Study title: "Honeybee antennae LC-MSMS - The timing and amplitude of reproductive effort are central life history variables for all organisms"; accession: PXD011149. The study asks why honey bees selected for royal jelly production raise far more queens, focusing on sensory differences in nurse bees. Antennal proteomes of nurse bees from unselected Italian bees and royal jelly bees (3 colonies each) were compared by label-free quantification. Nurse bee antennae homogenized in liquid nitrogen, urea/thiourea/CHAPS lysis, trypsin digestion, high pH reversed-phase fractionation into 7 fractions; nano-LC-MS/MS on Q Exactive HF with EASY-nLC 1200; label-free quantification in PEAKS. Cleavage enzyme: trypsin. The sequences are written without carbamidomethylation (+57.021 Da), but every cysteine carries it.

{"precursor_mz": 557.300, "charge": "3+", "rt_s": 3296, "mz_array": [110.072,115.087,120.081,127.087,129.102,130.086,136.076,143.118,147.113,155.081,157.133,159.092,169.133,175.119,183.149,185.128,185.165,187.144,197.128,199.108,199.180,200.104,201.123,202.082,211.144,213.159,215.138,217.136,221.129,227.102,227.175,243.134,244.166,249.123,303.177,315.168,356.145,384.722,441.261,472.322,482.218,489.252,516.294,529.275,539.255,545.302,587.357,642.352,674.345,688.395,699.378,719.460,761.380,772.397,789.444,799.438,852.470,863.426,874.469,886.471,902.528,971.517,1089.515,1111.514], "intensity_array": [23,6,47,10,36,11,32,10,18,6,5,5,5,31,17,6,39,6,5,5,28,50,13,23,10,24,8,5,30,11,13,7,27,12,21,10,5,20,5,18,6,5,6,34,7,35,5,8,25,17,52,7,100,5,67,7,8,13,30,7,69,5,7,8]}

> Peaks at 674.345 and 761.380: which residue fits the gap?
The two peaks differ by 87.035; this matches serine (S), residue mass 87.032.

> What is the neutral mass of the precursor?
By the relation M = (m/z − 1.00728) × 3, M is 1668.878 Da.

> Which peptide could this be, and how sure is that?
RKEDIGPLSELEQR
Estimated confidence: secure
Could also be: none found

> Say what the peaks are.
| m/z | ion |
|---|---|
| 175.119 | y(1)+ |
| 303.177 | y(2)+ |
| 545.302 | y(4)+ |
| 674.345 | y(5)+ |
| 761.380 | y(6)+ |
| 874.469 | y(7)+ |
| 971.517 | y(8)+ |
| 529.275 | b(4)+ |
| 642.352 | b(5)+ |
| 699.378 | b(6)+ |

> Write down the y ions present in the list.
y1, y2, y4, y5, y6, y7 and y8.

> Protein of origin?
Uncharacterized protein LOC409655 isoform X1 (LOC409655, A0A7M7MWH8), residues 3447 to 3460.